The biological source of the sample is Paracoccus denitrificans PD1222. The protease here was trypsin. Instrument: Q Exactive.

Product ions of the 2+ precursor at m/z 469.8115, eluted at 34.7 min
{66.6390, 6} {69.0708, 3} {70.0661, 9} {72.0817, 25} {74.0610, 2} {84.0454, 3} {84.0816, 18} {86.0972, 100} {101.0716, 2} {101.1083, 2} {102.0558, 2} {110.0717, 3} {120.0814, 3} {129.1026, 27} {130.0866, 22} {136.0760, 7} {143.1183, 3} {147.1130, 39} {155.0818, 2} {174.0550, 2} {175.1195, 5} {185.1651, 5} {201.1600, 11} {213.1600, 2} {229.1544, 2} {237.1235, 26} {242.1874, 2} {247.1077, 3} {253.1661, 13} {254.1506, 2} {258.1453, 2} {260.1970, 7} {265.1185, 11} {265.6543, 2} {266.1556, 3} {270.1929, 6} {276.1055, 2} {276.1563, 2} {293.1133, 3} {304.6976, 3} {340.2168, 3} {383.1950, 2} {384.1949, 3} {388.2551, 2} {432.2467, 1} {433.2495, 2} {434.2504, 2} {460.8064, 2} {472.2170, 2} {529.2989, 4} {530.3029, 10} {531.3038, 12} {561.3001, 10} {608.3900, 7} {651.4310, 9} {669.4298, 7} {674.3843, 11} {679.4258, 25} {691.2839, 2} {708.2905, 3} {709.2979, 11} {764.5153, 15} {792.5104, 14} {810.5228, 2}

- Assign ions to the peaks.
  immonium P (70.0661), immonium K-NH3 (84.0816), immonium L/I (86.0972), immonium K (101.1083), y1-H2O (129.1026), y1-NH3 (130.0866), y1 (147.1130), y2-H2O (242.1874), b2-NH3 (253.1661), y2 (260.1970), b2 (270.1929), b6²⁺ (304.6976), b7²⁺ (340.2168), y4 (388.2551), precursor-H2O²⁺ (460.8064), b6 (608.3900), a7 (651.4310), y7 (669.4298), b7 (679.4258), a8 (764.5153), b8 (792.5104)

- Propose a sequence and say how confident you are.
  LRPALGALK
ID confidence: confident, 99%
Other possibilities: none in contention